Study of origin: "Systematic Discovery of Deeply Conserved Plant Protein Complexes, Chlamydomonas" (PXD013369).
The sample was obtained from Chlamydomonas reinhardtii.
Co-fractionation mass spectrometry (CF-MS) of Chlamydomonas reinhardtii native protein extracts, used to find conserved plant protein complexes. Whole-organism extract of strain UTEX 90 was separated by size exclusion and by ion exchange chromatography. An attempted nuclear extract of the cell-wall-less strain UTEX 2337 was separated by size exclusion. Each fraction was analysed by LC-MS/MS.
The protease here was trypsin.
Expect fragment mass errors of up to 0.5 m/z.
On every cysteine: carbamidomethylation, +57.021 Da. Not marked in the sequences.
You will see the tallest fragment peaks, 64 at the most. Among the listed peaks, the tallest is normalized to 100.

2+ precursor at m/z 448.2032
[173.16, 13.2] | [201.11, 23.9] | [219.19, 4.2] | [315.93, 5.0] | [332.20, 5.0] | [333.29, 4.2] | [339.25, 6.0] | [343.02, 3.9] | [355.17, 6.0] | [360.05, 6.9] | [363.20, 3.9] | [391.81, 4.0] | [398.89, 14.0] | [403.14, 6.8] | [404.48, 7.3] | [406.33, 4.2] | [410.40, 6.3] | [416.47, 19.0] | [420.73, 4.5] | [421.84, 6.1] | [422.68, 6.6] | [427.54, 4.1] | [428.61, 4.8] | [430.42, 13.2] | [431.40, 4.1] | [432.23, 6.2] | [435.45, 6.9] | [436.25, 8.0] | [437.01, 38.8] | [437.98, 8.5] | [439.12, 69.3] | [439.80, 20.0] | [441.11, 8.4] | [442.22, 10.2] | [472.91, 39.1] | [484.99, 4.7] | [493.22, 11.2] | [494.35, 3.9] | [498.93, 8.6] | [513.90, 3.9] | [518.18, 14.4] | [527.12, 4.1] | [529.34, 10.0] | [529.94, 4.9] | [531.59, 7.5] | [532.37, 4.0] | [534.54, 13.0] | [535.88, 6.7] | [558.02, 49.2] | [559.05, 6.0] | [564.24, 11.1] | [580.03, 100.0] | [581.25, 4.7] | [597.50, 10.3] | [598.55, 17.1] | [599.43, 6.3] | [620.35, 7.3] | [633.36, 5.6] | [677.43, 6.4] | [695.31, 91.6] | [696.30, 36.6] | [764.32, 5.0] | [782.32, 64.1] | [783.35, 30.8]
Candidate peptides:
1. ISDSCWK, probability 98%
Formula: C38H58N10O13S; Theoretical neutral mass: 894.3906 Da; Protein match: Uncharacterized protein (CHLRE_12g551350v5, A0A2K3D657); Species: Chlamydomonas reinhardtii
Peak annotations: 173.16 a2, 201.11 b2, 403.14 b4, 439.12 parent-H2O²⁺, 493.22 y3, 494.35 y3 iso1, 695.31 y5, 696.30 y5 iso1, 764.32 y6-H2O, 782.32 y6, 783.35 y6 iso1